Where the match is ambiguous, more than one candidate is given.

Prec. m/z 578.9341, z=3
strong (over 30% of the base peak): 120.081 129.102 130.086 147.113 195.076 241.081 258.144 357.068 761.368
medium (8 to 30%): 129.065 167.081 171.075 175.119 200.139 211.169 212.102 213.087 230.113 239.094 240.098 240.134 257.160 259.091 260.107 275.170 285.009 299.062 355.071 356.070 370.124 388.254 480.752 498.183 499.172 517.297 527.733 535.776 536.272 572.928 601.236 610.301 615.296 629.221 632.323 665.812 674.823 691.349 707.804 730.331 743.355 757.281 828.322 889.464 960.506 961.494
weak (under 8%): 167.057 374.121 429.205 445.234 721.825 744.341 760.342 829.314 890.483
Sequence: QEEEMQAKEDELQK
Reliability: 99%
Calculated monoisotopic mass: 1733.7778 Da
Intensity explained: 62%
Cleavages seen: 10 of 13
Measured neutral mass: 1733.780 Da
Order not shown by the fragments: Q1-E3, M5-Q6
Assignments: [(147.113, "y1"), (275.170, "y2"), (388.254, "y3"), (517.297, "y4"), (632.323, "y5"), (761.368, "y6"), (889.464, "y7"), (445.234, "y7^2"), (960.506, "y8"), (480.752, "y8^2"), (610.301, "y10^2"), (674.823, "y11^2"), (129.102, "y1-H2O"), (130.086, "y1-NH3"), (257.160, "y2-H2O"), (258.144, "y2-NH3"), (615.296, "y5-NH3"), (743.355, "y6-H2O"), (744.341, "y6-NH3"), (535.776, "y9-H2O^2"), (536.272, "y9-NH3^2"), (665.812, "y11-H2O^2"), (240.098, "b2-H2O"), (241.081, "b2-NH3"), (370.124, "b3-NH3"), (498.183, "b4-H2O"), (629.221, "b5-H2O"), (757.281, "b6-H2O"), (828.322, "b7-H2O"), (601.236, "b10-NH3^2"), (230.113, "a2"), (572.928, "prec-H2O^3"), (200.139, "int(AK)"), (259.091, "int(EE)"), (260.107, "int(MQ)"), (374.121, "int(EDE)")]

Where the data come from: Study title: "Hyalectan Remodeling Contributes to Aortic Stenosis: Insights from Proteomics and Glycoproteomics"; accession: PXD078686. This one is from Homo sapiens. Sample details: material: aortic valve leaflet; extract: 4 M guanidine hydrochloride extract (core matrisome), deglycosylated. The protease used was trypsin. The peptide ions were fragmented by HCD; the mass spectrometer was Q Exactive HF.